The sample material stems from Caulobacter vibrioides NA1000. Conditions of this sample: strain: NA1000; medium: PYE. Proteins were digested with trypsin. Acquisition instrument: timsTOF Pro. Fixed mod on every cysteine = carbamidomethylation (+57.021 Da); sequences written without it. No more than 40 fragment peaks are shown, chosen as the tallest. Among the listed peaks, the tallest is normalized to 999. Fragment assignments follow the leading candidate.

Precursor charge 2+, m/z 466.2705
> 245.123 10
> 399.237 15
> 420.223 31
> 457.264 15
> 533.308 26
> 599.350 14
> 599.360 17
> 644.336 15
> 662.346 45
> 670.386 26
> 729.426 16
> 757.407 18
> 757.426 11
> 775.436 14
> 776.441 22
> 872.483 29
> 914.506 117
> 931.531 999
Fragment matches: 420.22: y4 | 533.31: y5 | 662.35: y6 | 775.44: y7 | 399.24: b3 | 599.35: b5 | 670.39: b6 | 757.43: b7 | 245.12: y2-NH3 | 644.34: y6-H2O | 729.43: a7 | 457.26: prec-H2O++ | 931.53: prec
Ranking:
* RLEISASR - confident
Formula: C38H70N14O13; Calculated monoisotopic mass: 930.5247 Da; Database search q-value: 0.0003; Protein match: Sulfate/thiosulfate import ATP-binding protein CysA (cysA, Q9A7X1); Protein positions: 310-317; Observed mass: 930.526 Da; Order not fixed by the main ion series: none